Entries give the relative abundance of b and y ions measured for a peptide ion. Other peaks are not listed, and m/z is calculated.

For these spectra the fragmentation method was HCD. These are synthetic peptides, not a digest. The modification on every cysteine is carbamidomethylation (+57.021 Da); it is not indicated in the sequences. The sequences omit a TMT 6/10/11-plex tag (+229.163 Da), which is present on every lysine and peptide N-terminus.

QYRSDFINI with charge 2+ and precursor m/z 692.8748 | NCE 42
132.102 0.03 = y1
246.145 0.04 = y2
358.229 0.14 = b1
359.229 0.02 = y3
382.716 0.01 = b4++
440.230 1.00 = b5++
513.764 0.14 = b6++
514.264 0.05 = y8++
521.292 0.07 = b2
570.306 0.05 = b7++
627.327 0.05 = b8++
879.452 0.14 = b5
1026.521 0.06 = b6
1027.521 0.03 = y8

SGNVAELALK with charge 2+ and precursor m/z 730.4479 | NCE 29
317.202 0.33 = b1
374.224 0.15 = b2
376.276 1.00 = y1
488.267 0.36 = b3
489.360 0.69 = y2
560.397 0.66 = y3
587.335 0.72 = b4
658.372 0.44 = b5
673.481 0.76 = y4
787.415 0.89 = b6
802.524 0.54 = y5
873.561 0.90 = y6
900.499 0.54 = b7
971.536 0.66 = b8
972.629 0.19 = y7
1084.620 0.59 = b9
1086.672 0.07 = y8
1143.693 0.31 = y9

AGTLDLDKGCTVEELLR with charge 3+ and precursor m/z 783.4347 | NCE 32
175.119 0.35 = y1
288.203 0.03 = y2
301.207 0.11 = b1
358.229 0.04 = b2
401.287 0.14 = y3
459.276 0.07 = b3
530.330 0.15 = y4
572.361 0.05 = b4
636.882 0.11 = b8++
659.372 0.03 = y5
665.393 0.06 = b9++
687.387 0.51 = b5
717.403 1.00 = y10++
745.408 0.10 = b10++
758.441 0.04 = y6
774.916 0.09 = y11++
795.932 0.11 = b11++
800.472 0.05 = b6
831.458 0.64 = y12++
845.466 0.11 = b12++
859.488 0.05 = y7
888.972 0.05 = y13++
909.987 0.26 = b13++
915.498 0.44 = b7
945.514 0.05 = y14++
974.509 0.42 = b14++
996.038 0.03 = y15++
1019.519 0.05 = y8
1024.548 0.14 = y16++
1031.051 0.23 = b15++
1076.541 0.09 = y9
1087.593 0.23 = b16++
1433.798 0.02 = y10

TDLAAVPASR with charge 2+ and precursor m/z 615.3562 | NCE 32
175.119 0.42 = y1
262.151 0.03 = y2
331.218 0.17 = b1
430.241 0.33 = y4
446.245 0.88 = b2
529.309 0.09 = y5
559.329 0.19 = b3
600.346 0.20 = y6
630.366 0.28 = b4
671.383 0.21 = y7
701.403 0.93 = b5
784.468 0.84 = y8
800.472 1.00 = b6
899.495 0.29 = y9
968.561 0.06 = b8
1055.593 0.09 = b9